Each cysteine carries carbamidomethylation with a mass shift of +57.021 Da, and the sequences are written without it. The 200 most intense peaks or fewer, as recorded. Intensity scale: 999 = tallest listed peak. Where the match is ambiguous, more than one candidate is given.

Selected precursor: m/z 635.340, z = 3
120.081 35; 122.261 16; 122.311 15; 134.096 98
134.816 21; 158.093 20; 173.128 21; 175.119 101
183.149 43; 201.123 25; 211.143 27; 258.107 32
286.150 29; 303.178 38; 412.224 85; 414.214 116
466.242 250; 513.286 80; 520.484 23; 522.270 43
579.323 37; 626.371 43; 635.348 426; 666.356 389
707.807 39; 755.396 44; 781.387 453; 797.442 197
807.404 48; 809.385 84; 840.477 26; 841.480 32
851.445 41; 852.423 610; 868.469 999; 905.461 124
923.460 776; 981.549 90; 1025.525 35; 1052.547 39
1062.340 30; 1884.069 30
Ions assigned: 158.09 y_1-NH3; 173.13 int SI-CO; 175.12 y_1; 201.12 int SI; 258.11 int AAD; 286.15 y_2-NH3; 303.18 y_2; 414.21 b_3; 466.24 y_3; 513.29 b_4; 579.32 y_4; 626.37 b_5; 666.36 y_5; 781.39 y_6; 840.48 a_8; 851.45 b_8-NH3; 852.42 y_7; 868.47 b_8; 923.46 y_8; 981.55 b_9
Top candidate: LYHVLGNALAADSIYQR
Confidence: 99%
Elemental formula: C86H134N24O25; Theoretical neutral mass: 1902.9952 Da; Matched intensity: 73%; Bond coverage: 12 of 16; Protein match: N-terminal acetyltransferase B complex subunit MDM20 homolog (LOC113502879, A0A7E5WIA1); Location: 500-516; Protein's organism: Trichoplusia ni

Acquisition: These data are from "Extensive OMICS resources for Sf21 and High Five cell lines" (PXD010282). The study's record names Spodoptera frugiperda and Trichoplusia ni. Sample details: strain: High Five; material: cells; extract: tryptic peptides, high pH reversed-phase prefractionated; method: MaxQuant Andromeda peak list, HCD FTMS. The protease here was trypsin. These are deconvoluted peaks, so an ion of higher charge, the precursor included, can appear at its 1+ m/z.